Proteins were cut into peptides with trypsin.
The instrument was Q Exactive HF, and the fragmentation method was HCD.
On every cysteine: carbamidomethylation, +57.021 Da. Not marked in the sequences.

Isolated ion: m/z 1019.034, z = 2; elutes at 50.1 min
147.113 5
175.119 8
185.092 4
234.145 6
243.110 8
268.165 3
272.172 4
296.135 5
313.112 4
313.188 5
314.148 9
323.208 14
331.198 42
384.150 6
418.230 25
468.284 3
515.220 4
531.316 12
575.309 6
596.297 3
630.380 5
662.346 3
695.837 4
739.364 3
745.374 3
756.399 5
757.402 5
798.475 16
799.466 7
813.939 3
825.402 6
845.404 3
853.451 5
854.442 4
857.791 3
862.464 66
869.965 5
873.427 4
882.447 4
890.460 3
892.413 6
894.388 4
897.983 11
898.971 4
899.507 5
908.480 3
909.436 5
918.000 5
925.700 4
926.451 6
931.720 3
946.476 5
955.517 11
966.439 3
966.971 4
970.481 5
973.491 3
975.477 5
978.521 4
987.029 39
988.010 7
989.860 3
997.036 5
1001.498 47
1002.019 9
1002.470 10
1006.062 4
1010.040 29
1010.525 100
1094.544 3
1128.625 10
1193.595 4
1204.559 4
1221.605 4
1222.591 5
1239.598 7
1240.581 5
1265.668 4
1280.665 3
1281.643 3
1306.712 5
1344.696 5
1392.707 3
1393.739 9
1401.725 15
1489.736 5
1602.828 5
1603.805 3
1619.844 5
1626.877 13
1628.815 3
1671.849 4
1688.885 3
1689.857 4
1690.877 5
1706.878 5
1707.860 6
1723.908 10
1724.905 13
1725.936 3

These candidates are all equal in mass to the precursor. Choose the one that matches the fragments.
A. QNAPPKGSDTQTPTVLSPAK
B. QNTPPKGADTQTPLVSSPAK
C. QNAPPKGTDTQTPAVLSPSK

The answer is QNAPPKGTDTQTPAVLSPSK, option C. Totals of matched b and y ions: 10 for A, 8 for B and 22 for C.

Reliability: confident, 99%
Ion assignments: y1 = 147.113, y2 = 234.145, y3 = 331.198, y4 = 418.230, y5 = 531.316, y6 = 630.380, y8 = 798.475, y9 = 899.507, y11 = 1128.625, y13 = 1344.696, y14 = 1401.725, y16 = 1626.877, y16^2+ = 813.939, y17 = 1723.908, y17^2+ = 862.464, y18^2+ = 897.983, b2 = 243.110, b3 = 314.148, b9 = 909.436, b12 = 1239.598, b16 = 1619.844, b17 = 1706.878, y3-18 = 313.188, y15-18^2+ = 756.399, y17-18^2+ = 853.451, y19-17^2+ = 946.476, b3-18 = 296.135, b9-17 = 892.413, b12-18 = 1221.605, b12-17 = 1222.591, b14-17^2+ = 695.837, b15-17 = 1489.736, b15-17^2+ = 745.374, b16-17 = 1602.828, b17-18 = 1688.885, b17-17 = 1689.857, prec-18^2+ = 1010.040, prec-17^2+ = 1010.525, internal SP = 185.092, internal PAV = 268.165, internal PPK = 323.208, internal PAVLS = 468.284, y17 M+1 = 1724.905